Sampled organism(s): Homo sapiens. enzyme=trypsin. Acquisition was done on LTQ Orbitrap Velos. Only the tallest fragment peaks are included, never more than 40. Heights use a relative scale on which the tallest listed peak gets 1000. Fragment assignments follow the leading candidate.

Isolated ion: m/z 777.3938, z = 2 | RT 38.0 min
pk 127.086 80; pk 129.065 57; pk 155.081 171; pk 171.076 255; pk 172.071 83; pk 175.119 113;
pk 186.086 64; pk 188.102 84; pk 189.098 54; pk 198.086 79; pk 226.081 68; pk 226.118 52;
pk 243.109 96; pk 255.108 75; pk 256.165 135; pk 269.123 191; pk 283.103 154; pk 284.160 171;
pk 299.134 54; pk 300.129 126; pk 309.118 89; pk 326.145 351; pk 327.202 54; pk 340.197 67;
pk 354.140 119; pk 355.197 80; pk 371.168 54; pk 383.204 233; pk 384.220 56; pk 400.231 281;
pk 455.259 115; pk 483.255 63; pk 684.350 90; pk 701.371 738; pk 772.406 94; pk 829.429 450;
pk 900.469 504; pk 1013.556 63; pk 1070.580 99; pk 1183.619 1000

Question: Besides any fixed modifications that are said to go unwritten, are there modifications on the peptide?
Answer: Yes; oxidation on P6.

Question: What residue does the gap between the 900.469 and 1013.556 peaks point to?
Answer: For a gap of 113.087, the match is leucine or isoleucine (L/I), with residue mass 113.084.

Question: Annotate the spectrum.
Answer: 175.119 = y1 +R; 400.231 = y4 +PGA; 701.371 = y7 +PGF; 772.406 = y8 +A; 829.429 = y9 +G; 900.469 = y10 +A; 1013.556 = y11 +I; 1070.580 = y12 +G; 1183.619 = y13 +P(ox); 129.065 = b2 +GA; 243.109 = b3 +N; 300.129 = b4 +G; 371.168 = b5 +A; 383.204 = y4-NH3; 684.350 = y7-NH3; 226.081 = b3-NH3; 283.103 = b4-NH3; 354.140 = b5-NH3; 127.086 = internal PG-CO; 155.081 = internal PG; 171.076 = internal P(ox)G; 172.071 = internal NG; 186.086 = internal AN; 226.118 = internal GAP; 284.160 = internal P(ox)GI; 299.134 = internal GAP(ox)G; 355.197 = internal AP(ox)GI; 483.255 = internal P(ox)GIAGA

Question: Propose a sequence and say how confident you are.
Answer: GANGAP(ox)GIAGAPGFPGAR
Reliability: 0.90
Next best: none in contention

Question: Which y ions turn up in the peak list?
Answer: y1, y4, y7, y8, y9, y10, y11, y12 and y13.

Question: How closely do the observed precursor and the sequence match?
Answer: The calculated m/z equals 777.3946; accordingly, the error equals -1.0 ppm.

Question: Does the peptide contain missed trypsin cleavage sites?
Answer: The peptide contains none.